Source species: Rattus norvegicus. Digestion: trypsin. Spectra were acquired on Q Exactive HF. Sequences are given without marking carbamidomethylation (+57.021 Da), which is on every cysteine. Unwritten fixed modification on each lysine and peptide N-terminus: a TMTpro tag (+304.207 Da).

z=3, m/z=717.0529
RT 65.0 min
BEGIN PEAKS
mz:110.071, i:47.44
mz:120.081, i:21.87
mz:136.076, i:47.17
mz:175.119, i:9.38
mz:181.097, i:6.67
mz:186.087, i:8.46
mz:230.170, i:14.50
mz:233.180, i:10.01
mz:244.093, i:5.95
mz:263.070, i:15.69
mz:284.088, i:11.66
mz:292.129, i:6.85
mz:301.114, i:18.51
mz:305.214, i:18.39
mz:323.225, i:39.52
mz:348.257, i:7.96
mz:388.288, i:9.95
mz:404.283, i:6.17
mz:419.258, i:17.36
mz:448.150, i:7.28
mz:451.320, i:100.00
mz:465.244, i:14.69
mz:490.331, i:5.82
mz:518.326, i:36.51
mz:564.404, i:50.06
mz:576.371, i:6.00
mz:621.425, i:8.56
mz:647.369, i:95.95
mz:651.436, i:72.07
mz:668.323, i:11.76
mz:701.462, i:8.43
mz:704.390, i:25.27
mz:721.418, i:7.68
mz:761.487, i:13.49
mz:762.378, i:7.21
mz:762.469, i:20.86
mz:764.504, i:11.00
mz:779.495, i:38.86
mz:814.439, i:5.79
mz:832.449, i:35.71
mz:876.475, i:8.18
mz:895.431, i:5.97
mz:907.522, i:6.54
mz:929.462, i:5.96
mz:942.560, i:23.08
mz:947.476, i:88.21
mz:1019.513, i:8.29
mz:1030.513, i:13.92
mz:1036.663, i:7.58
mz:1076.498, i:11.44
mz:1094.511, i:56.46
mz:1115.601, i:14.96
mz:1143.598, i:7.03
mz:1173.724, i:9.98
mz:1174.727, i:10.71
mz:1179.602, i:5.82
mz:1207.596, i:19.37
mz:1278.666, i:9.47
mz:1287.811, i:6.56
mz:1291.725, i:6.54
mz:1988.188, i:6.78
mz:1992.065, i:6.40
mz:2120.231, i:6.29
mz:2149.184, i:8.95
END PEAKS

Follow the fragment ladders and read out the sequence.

The precursor ion (m/z 717.0529, charge 3+) has a neutral mass of 2148.137 Da.

y fragments, read from the C-terminus, starting with one water and one proton (19.018):
y1 451.320: +432.302 = K(+304.21)
y2 564.404: +113.084 = L/I
y3 651.436: +87.032 = S
y4 779.495: +128.059 = Q
y5 942.560: +163.065 = Y
From the last y ion to the whole peptide (MH+): 1206.58 = a gap (residues unknown)

b series, read from the N-terminus, beginning at a proton (1.007):
b1 419.258: +418.251 = N with the terminal +304.21
b2 518.326: +99.068 = V
b3 647.369: +129.043 = E
b4 704.390: +57.021 = G
b5 832.449: +128.059 = Q
b6 947.476: +115.027 = D
b7 1094.511: +147.035 = M(+15.99)
b8 1207.596: +113.085 = L/I

Assigned peptide NVEGQDM(ox)LYQSLK, theoretical mass 2148.138 Da. The steps do not tell L from I, so the letters chosen there are not shown by the ladders.

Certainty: high
Fragment ions:
451.320 → y1
647.369 → b3
947.476 → b6
651.436 → y3
1094.511 → b7
564.404 → y2
136.076 → immonium Y
779.495 → y4
518.326 → b2
832.449 → b5
704.390 → b4
942.560 → y5
762.469 → y4-17
1207.596 → b8
301.114 → int GQD
305.214 → tag ion
419.258 → b1
263.070 → int DM(ox)
1030.513 → b7-64
761.487 → y4-18
1076.498 → b7-18
186.087 → int GQ
448.150 → int GQDM(ox)
1143.598 → b8-64
292.129 → int YQ
929.462 → b6-18
244.093 → int QD
490.331 → a2
1179.602 → a8
814.439 → b5-18